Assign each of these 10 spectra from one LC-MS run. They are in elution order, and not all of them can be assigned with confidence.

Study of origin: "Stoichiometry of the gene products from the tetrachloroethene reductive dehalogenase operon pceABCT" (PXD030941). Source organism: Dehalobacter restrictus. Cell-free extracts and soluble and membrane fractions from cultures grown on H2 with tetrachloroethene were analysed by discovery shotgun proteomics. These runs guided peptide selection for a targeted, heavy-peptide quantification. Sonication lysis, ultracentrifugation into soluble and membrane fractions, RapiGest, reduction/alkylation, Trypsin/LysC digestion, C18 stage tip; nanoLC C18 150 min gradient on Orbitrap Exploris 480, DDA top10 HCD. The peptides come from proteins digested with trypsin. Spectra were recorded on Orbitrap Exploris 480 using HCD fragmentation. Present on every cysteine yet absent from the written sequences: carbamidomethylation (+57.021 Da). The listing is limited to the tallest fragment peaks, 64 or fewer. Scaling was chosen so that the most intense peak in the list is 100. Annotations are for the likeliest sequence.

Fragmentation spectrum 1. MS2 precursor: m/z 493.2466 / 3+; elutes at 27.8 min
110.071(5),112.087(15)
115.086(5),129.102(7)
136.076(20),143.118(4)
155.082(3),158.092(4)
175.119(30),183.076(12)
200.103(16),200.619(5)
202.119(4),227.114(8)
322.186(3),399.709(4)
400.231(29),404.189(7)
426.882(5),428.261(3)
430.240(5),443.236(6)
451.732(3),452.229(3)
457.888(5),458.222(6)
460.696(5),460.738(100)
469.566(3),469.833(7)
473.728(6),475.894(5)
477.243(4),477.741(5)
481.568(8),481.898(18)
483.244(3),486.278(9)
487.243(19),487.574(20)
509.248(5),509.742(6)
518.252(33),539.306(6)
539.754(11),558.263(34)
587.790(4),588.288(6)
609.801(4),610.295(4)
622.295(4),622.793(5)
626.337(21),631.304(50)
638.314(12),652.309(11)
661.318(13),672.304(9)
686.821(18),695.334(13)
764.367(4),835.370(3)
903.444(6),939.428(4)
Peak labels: 112.087 [imm. R-NH3], 136.076 [imm. Y], 158.092 [y1-NH3], 175.119 [y1], 183.076 [b2-NH3], 200.103 [b2], 200.619 [y3(2+)], 322.186 [y5(2+)], 400.231 [y3], 426.882 [y11(3+)], 443.236 [b4], 451.732 [y8-H2O(2+)], 452.229 [y8-NH3(2+)], 460.738 [y8(2+)], 469.566 [y12(3+)], 487.243 [precursor-H2O(3+)], 487.574 [precursor-NH3(3+)], 509.248 [y9-H2O(2+)], 509.742 [y9-NH3(2+)], 518.252 [y9(2+)], 539.306 [y4-NH3], 539.754 [b10(2+)], 558.263 [b5], 587.790 [y10-NH3(2+)], 626.337 [y5-NH3], 631.304 [y11-NH3(2+)], 652.309 [b12(2+)], 672.304 [b7], 695.334 [y12-NH3(2+)], 835.370 [b8], 903.444 [y8-NH3]
Possible sequences:
#1 AQSRN[Deamidated]GGYSRPQR | secure, 99%
Formula: C59H96N24O21 | Theoretical neutral mass: 1476.7182 Da | Explained intensity: 70% | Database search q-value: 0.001 | Protein match: Zinc-binding protein (GQ588_13545, A0A857DJQ1) | Position in protein: 47-59

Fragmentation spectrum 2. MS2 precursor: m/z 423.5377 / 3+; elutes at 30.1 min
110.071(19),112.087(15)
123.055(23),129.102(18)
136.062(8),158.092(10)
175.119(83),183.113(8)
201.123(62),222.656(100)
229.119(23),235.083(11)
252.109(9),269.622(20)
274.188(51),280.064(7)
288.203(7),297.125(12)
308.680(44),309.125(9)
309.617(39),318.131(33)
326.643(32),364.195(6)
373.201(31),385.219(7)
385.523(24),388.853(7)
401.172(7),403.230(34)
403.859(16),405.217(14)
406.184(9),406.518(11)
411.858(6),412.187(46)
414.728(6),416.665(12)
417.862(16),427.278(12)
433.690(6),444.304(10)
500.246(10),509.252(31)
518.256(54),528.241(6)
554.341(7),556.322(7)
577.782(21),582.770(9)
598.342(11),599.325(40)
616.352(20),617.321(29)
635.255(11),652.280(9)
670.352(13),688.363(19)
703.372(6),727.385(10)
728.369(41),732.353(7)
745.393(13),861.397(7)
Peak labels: 110.071 [imm. H], 112.087 [imm. R-NH3], 158.092 [y1-NH3], 175.119 [y1], 201.123 [internal EV-CO], 229.119 [internal EV], 235.083 [b2-NH3], 252.109 [b2], 274.188 [y2], 318.131 [b5-NH3(2+)], 326.643 [b5(2+)], 385.219 [y3-H2O], 385.523 [y9(3+)], 403.230 [y3], 417.862 [precursor-NH3(3+)], 433.690 [b7(2+)], 500.246 [y4-H2O], 509.252 [y8(2+)], 518.256 [y4], 577.782 [y9(2+)], 617.321 [y5], 635.255 [b5-NH3], 652.280 [b5], 732.353 [y6], 861.397 [y7]
Possible sequences:
#1 NHREDVDEVR | secure, 99%
Formula: C50H81N19O20 | Theoretical neutral mass: 1267.5905 Da | Explained intensity: 47% | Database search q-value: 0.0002 | Protein match: Elongation factor G (fusA, A0A857DG05) | Position in protein: 360-369

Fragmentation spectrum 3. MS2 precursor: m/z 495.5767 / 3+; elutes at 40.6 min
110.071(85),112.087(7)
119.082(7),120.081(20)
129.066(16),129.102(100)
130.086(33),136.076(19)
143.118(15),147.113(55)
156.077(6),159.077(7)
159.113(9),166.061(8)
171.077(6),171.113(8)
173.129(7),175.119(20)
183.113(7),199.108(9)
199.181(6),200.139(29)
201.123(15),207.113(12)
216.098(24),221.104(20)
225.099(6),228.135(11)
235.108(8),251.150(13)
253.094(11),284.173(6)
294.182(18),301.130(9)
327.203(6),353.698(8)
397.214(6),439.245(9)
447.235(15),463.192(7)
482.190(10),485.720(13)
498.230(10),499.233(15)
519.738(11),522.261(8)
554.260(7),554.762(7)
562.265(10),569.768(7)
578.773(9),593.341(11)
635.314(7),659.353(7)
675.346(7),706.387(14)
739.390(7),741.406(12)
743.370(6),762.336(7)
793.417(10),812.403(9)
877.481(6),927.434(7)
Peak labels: 110.071 [imm. H], 129.102 [y1-H2O], 130.086 [y1-NH3], 136.076 [imm. Y], 147.113 [y1], 216.098 [b2], 284.173 [y2], 447.235 [y3], 562.265 [y4], 569.768 [y9-H2O(2+)], 578.773 [y9(2+)], 635.314 [y10(2+)], 675.346 [y5], 812.403 [y6], 927.434 [y7]
Possible sequences:
#1 TNLTQDHLDYHK | secure, 99%
Formula: C64H97N19O22 | Theoretical neutral mass: 1483.7056 Da | Explained intensity: 44% | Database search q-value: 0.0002 | Protein match: UDP-N-acetylmuramoyl-L-alanyl-D-glutamate--2,6-diaminopimelate ligase (murE, A0A857DM54) | Position in protein: 202-213

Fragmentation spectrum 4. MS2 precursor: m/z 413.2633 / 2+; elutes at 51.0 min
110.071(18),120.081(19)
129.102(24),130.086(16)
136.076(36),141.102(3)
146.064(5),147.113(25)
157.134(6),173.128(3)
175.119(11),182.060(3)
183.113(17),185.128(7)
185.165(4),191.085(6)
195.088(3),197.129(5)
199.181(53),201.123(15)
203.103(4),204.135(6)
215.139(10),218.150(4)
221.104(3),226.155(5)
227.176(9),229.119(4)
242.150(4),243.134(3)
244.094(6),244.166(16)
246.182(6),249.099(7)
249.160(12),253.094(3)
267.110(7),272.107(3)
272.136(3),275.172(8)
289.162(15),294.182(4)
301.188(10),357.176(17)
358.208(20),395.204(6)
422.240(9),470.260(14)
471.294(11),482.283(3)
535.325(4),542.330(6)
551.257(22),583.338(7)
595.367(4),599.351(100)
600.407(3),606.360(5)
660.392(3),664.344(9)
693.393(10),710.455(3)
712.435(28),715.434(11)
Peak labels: 129.102 [y1-H2O], 130.086 [y1-NH3], 147.113 [y1], 157.134 [internal AI-CO], 185.128 [internal AI], 199.181 [a2], 226.155 [y2-H2O], 227.176 [b2], 242.150 [internal LGA], 244.166 [y2], 301.188 [y3], 358.208 [y4], 471.294 [y5], 542.330 [y6], 599.351 [y7], 712.435 [y8]
Possible sequences:
#1 LLGAIGGPK | secure, 99%
Formula: C38H68N10O10 | Theoretical neutral mass: 824.5120 Da | Explained intensity: 47% | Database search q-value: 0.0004 | Protein match: 3-isopropylmalate dehydrogenase (leuB, A0A857DKW9) | Position in protein: 69-77

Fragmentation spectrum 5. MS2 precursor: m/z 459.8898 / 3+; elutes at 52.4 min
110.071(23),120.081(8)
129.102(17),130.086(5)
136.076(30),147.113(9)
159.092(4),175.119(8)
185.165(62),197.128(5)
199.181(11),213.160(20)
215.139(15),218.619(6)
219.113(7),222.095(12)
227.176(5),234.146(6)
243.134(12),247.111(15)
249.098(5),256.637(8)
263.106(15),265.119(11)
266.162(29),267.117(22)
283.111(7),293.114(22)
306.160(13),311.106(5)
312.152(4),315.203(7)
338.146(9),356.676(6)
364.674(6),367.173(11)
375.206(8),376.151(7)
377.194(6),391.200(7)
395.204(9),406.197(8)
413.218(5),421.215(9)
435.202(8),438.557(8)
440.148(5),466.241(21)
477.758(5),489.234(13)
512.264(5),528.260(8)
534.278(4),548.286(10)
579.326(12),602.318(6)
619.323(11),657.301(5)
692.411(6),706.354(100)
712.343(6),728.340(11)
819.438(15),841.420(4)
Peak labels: 110.071 [imm. H], 136.076 [imm. Y], 247.111 [y2], 256.637 [y4(2+)], 283.111 [a2], 311.106 [b2], 312.152 [y5-H2O(2+)], 356.676 [y6(2+)], 375.206 [y3], 376.151 [b3-CH4SO], 413.218 [y7(2+)], 438.557 [precursor-CH4SO(3+)], 440.148 [b3], 489.234 [b4-CH4SO], 512.264 [y4], 534.278 [y9(2+)], 602.318 [b5-CH4SO], 712.343 [y6]
Possible sequences:
#1 M[Oxidation]YELLAEHKPM | favoured, 65%
#2 MYELLAEHKPM[Oxidation] | outside chance, 25%
Protein match: 2-hydroxyacyl-CoA dehydratase (GQ588_12615, A0A857DJ96) | Position in protein: 109-119

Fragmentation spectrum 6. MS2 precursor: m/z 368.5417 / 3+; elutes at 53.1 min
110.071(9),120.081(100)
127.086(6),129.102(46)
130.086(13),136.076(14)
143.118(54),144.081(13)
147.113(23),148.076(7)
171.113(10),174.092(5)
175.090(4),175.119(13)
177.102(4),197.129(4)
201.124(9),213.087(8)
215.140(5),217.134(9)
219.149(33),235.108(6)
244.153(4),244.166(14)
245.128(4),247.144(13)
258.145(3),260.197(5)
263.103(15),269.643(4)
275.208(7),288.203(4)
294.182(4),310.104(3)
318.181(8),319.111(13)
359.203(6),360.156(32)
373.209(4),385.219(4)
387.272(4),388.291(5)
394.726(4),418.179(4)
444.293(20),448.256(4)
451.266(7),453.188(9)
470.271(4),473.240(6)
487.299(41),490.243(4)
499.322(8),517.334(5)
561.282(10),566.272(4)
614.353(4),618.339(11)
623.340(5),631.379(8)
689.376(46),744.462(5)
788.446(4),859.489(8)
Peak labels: 120.081 [imm. F], 129.102 [y1-H2O], 130.086 [y1-NH3], 147.113 [y1], 217.134 [a2], 245.128 [b2], 275.208 [y2], 360.156 [b3], 388.291 [y3], 473.240 [b4], 499.322 [y4-H2O], 517.334 [y4], 614.353 [y5-NH3], 631.379 [y5], 744.462 [y6], 859.489 [y7]
Possible sequences:
#1 PFDLNELKK | secure, 99%
Formula: C51H82N12O15 | Theoretical neutral mass: 1102.6023 Da | Explained intensity: 37% | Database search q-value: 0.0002 | Protein match: Stage 0 sporulation protein A homolog (GQ588_14435, A0A857DLS0) | Position in protein: 103-111

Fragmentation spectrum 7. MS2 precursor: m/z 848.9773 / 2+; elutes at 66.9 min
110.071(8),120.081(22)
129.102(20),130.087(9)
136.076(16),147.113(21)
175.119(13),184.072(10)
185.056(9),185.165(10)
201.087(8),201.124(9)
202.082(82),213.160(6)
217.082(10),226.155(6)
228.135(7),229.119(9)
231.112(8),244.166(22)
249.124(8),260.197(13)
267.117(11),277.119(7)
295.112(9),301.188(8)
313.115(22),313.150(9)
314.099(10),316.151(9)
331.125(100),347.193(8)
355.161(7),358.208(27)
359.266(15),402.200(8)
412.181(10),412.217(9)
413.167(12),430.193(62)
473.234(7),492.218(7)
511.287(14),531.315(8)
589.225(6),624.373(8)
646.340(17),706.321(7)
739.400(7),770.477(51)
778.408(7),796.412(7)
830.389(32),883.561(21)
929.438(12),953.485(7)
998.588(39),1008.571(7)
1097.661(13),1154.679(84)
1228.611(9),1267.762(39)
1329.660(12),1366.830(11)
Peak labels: 129.102 [y1-H2O], 130.087 [y1-NH3], 147.113 [y1], 184.072 [b2-H2O], 185.056 [b2-NH3], 185.165 [internal VI-CO], 201.124 [internal TV], 202.082 [b2], 213.160 [internal VI], 217.082 [internal SE], 229.119 [internal EV], 260.197 [y2], 313.115 [b3-H2O], 313.150 [internal PNT], 314.099 [b3-NH3], 316.151 [internal SEV], 331.125 [b3], 359.266 [y3], 402.200 [a4], 412.181 [b4-H2O], 412.217 [internal PNTV], 413.167 [b4-NH3], 430.193 [b4], 511.287 [internal PNTVV], 624.373 [internal PNTVVL], 770.477 [y7], 883.561 [y8], 998.588 [y9], 1097.661 [y10], 1154.679 [y11], 1267.762 [y12], 1366.830 [y13]
Possible sequences:
#1 NSEVIGVDLPNTVVLK | secure, 99%
Formula: C75H129N19O25 | Theoretical neutral mass: 1695.9407 Da | Explained intensity: 68% | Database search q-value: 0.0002 | Protein match: Elongation factor P (efp, A0A857DIC0) | Position in protein: 117-132

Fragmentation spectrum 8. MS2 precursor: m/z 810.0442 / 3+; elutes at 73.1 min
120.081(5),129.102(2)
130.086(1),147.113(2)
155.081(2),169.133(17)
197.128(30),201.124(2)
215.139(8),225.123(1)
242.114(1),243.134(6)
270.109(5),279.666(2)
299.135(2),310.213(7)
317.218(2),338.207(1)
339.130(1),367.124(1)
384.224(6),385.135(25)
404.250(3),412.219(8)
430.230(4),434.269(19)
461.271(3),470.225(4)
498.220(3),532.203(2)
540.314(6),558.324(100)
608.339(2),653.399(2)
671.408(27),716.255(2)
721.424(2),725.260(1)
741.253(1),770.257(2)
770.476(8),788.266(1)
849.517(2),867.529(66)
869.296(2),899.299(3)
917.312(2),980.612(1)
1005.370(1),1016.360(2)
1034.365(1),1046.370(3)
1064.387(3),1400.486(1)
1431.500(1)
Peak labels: 120.081 [imm. F], 129.102 [y1-H2O], 130.086 [y1-NH3], 147.113 [y1], 155.081 [internal PG], 169.133 [internal PV-CO], 197.128 [internal PV], 201.124 [internal LS], 215.139 [a2], 225.123 [b2-H2O], 242.114 [internal PGS], 243.134 [b2], 270.109 [internal PGD], 279.666 [y6(2+)], 299.135 [internal PGSG], 310.213 [internal IPV], 317.218 [y3], 338.207 [b3-H2O], 385.135 [internal PGDD], 404.250 [y4], 412.219 [internal PGSGL], 434.269 [y9(2+)], 461.271 [y5], 498.220 [internal PGDDI], 540.314 [y6-H2O], 558.324 [y6], 653.399 [y7-H2O], 671.408 [y7], 770.257 [b6-H2O], 770.476 [y8], 788.266 [b6], 849.517 [y9-H2O], 867.529 [y9], 899.299 [b7-H2O], 917.312 [b7], 980.612 [y10], 1046.370 [b8-H2O], 1064.387 [b8]
Possible sequences:
#1 ELLSEYEFPGDDIPVIPGSGLK with an iron(III) ion in place of three protons (+52.911 Da); the site is not settled | probable, 90%
Protein match: Elongation factor Tu (tuf, A0A857DGL7) | Position in protein: 156-177

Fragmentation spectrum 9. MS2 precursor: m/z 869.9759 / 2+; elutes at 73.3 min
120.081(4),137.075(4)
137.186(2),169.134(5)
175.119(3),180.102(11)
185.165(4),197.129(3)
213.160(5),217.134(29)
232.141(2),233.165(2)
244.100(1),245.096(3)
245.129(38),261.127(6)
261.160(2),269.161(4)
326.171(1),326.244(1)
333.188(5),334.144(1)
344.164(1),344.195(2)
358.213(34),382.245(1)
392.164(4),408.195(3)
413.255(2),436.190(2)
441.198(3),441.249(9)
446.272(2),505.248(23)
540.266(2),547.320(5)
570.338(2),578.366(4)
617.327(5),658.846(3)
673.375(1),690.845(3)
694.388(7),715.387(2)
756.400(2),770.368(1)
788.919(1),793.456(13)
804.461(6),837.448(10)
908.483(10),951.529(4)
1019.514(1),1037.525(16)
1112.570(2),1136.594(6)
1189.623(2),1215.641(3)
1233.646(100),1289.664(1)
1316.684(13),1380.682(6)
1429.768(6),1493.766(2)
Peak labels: 120.081 [imm. F], 185.165 [a2], 213.160 [b2], 269.161 [y2], 326.244 [b3], 382.245 [y3], 578.366 [y5], 804.461 [y7], 951.529 [y8]
Possible sequences:
#1 VILESM[Oxidation]VFPEPVIHI | favoured, 80%
#2 another sequence or form | outside chance, 20%

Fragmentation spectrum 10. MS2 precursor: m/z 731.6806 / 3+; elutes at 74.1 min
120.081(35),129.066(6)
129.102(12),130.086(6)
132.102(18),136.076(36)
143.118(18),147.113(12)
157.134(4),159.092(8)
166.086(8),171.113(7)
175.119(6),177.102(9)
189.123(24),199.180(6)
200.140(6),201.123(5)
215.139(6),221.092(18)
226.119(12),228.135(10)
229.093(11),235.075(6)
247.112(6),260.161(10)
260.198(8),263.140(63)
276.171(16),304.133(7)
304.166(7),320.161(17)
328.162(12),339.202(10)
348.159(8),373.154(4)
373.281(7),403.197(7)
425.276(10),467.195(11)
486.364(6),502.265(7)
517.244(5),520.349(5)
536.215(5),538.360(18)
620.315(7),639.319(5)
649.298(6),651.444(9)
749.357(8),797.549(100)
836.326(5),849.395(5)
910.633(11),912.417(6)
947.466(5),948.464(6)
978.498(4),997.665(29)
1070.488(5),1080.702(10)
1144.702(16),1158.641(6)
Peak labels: 120.081 [imm. F], 136.076 [imm. Y], 166.086 [y1], 229.093 [b2], 263.140 [y2], 320.161 [internal FTA], 328.162 [b3], 620.315 [y5], 749.357 [y6], 912.417 [y7], 1070.488 [y9]
Possible sequences:
#1 NNVLTDFFTAGTYESNRPF | probable, 90%
Formula: C99H141N25O32 | Theoretical neutral mass: 2192.0174 Da | Explained intensity: 27% | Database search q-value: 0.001 | Protein match: Threonine synthase (GQ588_06535, A0A857DGA2) | Position in protein: 290-308